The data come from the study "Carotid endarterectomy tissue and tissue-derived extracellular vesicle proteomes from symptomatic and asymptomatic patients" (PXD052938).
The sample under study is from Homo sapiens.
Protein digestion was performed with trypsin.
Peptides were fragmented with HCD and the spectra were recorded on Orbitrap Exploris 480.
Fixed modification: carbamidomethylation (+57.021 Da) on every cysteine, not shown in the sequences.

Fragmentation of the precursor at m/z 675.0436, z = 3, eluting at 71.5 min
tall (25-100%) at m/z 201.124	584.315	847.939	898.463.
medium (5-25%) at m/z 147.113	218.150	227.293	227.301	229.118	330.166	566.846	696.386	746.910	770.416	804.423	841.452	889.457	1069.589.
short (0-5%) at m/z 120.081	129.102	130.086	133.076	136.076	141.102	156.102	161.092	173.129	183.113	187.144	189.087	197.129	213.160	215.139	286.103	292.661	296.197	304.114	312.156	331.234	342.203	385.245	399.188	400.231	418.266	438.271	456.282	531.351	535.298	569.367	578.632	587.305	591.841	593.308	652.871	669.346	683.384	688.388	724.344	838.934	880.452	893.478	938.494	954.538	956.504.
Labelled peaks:
ion	m/z
y3 +PQR	400.231
y5 +PS	584.315
y5++	292.661
y6 +V	683.384
y7 +S	770.416
y8 +A	841.452
y9 +L	954.538
b2 +IT	215.139
b4 +VA	385.245
b5 +A	456.282
b6 +L	569.367
b10	956.504
b11 +L	1069.589
b2-H2O	197.129
b3-H2O	296.197
b5-H2O	438.271
b10-H2O	938.494
a2	187.144
Top candidate: ITVAALDASNLLASVPSPQR (99%)
Mods: none | Formula: C88H151N25O29 | Bonds covered: 11 of 19 | Neutral mass: 2022.109 Da | Order not fixed by the main ion series: I1-T2, V3-A4, D7-N10, P16-S17, P18-R20